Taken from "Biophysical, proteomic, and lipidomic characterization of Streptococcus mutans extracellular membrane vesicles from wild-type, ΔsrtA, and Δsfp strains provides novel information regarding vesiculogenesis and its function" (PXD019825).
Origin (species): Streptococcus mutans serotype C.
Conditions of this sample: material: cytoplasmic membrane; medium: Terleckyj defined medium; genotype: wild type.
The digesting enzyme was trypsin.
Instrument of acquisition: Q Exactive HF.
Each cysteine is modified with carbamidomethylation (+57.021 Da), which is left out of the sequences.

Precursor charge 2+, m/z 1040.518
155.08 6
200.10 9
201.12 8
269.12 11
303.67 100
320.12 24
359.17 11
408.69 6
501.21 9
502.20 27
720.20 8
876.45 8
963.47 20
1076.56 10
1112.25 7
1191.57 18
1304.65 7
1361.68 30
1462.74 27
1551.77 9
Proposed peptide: QAGFDVTGLDLSADMLDLAK (prob. 90%)
Elemental formula: C90H146N22O32S
Monoisotopic mass: 2079.0194 Da
Matched intensity: 56%
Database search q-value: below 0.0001
Source protein: Class I SAM-dependent methyltransferase (IGS65_009400, A0AAX1K2L8)
Location: 75-94
Organism: Streptococcus mutans
Neutral mass: 2079.021 Da
Order not fixed by the main ion series: Q1-A2, G3-V6, A13-K20
Fragment annotation:
ion	m/z
y8	876.45
y9	963.47
y10	1076.56
y11	1191.57
y12	1304.65
y13	1361.68
y14	1462.74
b2	200.10
y2-NH3	201.12
b5-H2O	501.21
b5-NH3	502.20
int. GFD	320.12